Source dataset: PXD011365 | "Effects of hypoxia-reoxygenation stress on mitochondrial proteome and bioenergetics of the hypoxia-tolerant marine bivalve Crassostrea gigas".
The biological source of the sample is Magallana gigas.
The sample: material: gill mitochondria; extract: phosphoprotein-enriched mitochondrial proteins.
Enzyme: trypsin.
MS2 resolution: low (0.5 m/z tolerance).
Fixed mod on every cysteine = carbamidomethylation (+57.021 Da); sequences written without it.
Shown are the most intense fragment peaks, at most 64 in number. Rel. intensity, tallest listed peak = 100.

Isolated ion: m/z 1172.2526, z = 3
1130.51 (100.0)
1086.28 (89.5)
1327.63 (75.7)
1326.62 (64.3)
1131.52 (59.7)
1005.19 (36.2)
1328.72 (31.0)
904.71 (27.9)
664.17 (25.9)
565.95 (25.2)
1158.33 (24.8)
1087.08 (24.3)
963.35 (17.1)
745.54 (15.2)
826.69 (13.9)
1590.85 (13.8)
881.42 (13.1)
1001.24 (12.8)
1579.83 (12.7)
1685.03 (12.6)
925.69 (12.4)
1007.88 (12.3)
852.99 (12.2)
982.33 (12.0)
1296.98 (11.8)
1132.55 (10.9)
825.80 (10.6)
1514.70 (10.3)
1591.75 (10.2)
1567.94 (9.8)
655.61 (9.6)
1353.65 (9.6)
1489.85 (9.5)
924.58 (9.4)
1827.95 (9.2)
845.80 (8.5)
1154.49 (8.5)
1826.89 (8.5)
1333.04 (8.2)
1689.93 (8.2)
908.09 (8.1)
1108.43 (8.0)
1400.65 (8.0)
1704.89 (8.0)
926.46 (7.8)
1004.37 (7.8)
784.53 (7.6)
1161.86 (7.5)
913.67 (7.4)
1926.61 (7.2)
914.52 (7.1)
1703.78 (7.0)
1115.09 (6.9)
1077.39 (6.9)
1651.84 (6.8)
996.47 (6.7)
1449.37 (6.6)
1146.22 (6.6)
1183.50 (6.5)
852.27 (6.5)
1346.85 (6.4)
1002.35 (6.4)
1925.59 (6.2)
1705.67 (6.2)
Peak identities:
mz,ion
565.95,y11++
655.61,b6
664.17,y13++
745.54,y14++
845.80,y16++
904.71,b17-H2O++
913.67,b17++
924.58,b9
963.35,b18++
1001.24,y19++
1086.28,b20-H2O++
1130.51,y11
1131.52,y11 isotope
1326.62,y13
1327.63,b25++
1400.65,b13
1489.85,y14
1514.70,b14
1590.85,y15 or b30-H2O++
1685.03,b32++
1689.93,y16
Match: MLIPTVGIVDSNCNPTLVTYPVPGNDDSLDAVK, probability 90%
Modified residues: only the fixed ones; Chemical formula: C153H248N38O52S2; Monoisotopic mass: 3513.7371 Da; Intensity explained: 57%; Bonds covered: 11 of 32; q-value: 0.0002; Stretches of unproven order: M1-V6, G7-V9, D10-C13, P15-L17, P21-V22, P23-N25, D26-V32